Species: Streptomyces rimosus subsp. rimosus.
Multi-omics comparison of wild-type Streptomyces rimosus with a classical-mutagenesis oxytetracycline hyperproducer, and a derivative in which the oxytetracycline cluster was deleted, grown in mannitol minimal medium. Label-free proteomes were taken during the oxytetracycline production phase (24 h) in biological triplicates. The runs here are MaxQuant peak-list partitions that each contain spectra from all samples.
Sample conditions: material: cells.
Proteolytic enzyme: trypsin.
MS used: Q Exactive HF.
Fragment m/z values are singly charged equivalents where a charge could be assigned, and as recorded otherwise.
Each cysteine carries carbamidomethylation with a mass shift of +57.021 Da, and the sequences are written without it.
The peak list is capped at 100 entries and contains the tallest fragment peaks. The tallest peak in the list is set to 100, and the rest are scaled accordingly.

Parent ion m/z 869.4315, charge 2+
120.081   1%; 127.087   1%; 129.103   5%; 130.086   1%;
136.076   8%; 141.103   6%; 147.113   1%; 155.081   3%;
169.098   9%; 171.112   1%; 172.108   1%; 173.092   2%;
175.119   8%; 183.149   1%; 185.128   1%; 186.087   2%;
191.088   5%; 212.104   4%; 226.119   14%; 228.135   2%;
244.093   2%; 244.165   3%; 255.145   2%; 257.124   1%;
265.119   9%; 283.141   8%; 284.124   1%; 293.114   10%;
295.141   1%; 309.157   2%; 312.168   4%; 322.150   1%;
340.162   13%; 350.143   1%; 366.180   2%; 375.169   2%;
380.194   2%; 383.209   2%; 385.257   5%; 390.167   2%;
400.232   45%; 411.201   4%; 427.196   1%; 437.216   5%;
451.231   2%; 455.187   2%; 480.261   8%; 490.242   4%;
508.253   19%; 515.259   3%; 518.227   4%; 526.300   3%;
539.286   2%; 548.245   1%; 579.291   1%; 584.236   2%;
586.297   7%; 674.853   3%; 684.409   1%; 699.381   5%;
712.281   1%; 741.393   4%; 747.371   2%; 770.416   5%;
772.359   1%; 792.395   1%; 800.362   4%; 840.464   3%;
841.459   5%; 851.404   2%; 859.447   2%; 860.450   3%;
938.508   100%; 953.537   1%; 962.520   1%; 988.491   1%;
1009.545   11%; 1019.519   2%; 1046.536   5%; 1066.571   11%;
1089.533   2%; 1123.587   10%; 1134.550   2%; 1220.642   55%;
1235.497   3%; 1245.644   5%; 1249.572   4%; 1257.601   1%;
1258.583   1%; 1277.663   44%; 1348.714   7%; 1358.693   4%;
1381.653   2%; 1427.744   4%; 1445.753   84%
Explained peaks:
- y1 +R, 175.12
- y4 +GPA, 400.23
- y5 +D, 515.26
- y6 +A, 586.30
- y7 +L, 699.38
- y8 +A, 770.42
- y9 +A, 841.46
- y10 +P, 938.51
- y11 +A, 1009.55
- y12 +G, 1066.57
- y13 +G, 1123.59
- y14 +P, 1220.64
- y15 +G, 1277.66
- y16²⁺ +A, 674.85
- y17 +P, 1445.75
- b2 +YE, 293.11
- b3 +P, 390.17
- b5 +AG, 518.23
- b9, 800.36
- y4-NH3, 383.21
- y17-H2O, 1427.74
- a2, 265.12
- GP-CO internal, 127.09
- PA-CO internal, 141.10
- GP internal, 155.08
- PA internal, 169.10
- AL internal, 185.13
- GGA internal, 186.09
- GPG internal, 212.10
- PAG internal, 226.12
- ADG internal, 244.09
- AGPG internal, 283.14
- PAGPG internal, 380.19
- PAGPGG internal, 437.22
- PGGAPA internal, 451.23
- PAALAD internal, 539.29
- imm. Y, 136.08
ID: YEPAGPGGAPAALADGPAR
Estimated probability: 0.99
Molecular formula: C76H116N22O25
From protein: CHAD domain protein (SRIMR7_16460, A0ABY3Z1B8)
Species: Streptomyces rimosus